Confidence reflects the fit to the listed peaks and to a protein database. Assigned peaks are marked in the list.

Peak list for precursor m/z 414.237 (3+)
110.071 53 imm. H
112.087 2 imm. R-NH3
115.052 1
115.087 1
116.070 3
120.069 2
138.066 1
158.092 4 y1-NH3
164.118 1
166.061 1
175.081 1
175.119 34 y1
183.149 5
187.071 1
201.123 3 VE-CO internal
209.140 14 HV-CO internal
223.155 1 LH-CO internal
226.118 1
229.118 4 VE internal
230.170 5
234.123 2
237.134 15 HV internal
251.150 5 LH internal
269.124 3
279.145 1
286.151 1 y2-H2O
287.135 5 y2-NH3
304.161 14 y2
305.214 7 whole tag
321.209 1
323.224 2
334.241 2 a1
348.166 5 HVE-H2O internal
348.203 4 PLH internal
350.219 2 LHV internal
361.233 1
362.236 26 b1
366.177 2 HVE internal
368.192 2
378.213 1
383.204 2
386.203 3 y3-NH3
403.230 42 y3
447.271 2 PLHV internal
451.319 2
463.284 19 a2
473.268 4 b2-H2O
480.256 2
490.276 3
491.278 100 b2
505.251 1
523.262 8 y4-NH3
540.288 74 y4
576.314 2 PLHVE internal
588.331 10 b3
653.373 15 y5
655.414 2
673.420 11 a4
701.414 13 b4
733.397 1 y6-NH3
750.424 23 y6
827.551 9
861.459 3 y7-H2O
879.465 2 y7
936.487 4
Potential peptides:
1. (+304.21)-GEPLHVER (99%)
Modified residues: a TMTpro tag on the N-terminus | Chemical formula: C48[13C]7H90N14[15N]2O16 | Intensity explained: 89% | Bonds covered: 7 of 7 | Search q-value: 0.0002 | Protein match: Tumor-associated calcium signal transducer 2 (Tacstd2, Q8BGV3) | Location: 242-249 | Organism: Mus musculus | Observed mass: 1239.689 Da

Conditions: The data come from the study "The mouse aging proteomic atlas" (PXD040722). The sample was prepared from Mus musculus. Recorded for this sample: strain: C57BL/6J; genotype: wild type; mixed in run: ages 6, 15, 24 and 30 months. Digestion protease: trypsin. The mass spectrometer used for acquisition was Orbitrap Fusion Lumos.